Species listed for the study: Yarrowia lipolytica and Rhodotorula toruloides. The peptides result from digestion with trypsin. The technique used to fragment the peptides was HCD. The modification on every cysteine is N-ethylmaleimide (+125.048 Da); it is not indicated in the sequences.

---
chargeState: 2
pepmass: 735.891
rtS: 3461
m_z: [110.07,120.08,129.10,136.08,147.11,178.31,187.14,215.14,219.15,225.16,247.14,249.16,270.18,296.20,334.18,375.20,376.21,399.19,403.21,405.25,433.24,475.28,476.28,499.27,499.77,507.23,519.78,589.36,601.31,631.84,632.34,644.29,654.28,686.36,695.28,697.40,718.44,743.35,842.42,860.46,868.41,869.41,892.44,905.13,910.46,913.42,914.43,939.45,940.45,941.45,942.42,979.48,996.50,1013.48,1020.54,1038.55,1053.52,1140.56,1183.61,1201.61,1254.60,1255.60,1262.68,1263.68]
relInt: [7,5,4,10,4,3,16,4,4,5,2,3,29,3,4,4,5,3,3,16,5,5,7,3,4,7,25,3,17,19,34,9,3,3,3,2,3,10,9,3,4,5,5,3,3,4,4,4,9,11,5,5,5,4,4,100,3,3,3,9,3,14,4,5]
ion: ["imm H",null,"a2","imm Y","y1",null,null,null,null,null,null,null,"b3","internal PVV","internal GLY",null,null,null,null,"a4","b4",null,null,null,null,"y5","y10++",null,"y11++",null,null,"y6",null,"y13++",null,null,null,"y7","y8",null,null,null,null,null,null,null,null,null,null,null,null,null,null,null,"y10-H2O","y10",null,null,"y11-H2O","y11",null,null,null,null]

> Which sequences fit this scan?
VGLYPVVVHGMGDK (99%)

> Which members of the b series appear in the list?
b3 and b4.

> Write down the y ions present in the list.
y1, y5, y6, y7, y8, y10, y11 and y13.

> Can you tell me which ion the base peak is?
m/z 1038.55 = y10; the last 10 residues (PVVVHGMGDK), charge 1+.

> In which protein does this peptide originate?
acetylglutamate kinase (RHTO0S_01e06678g, A0A061AKB4, Rhodotorula toruloides), residues 133 to 146 (shared; other genes: 2).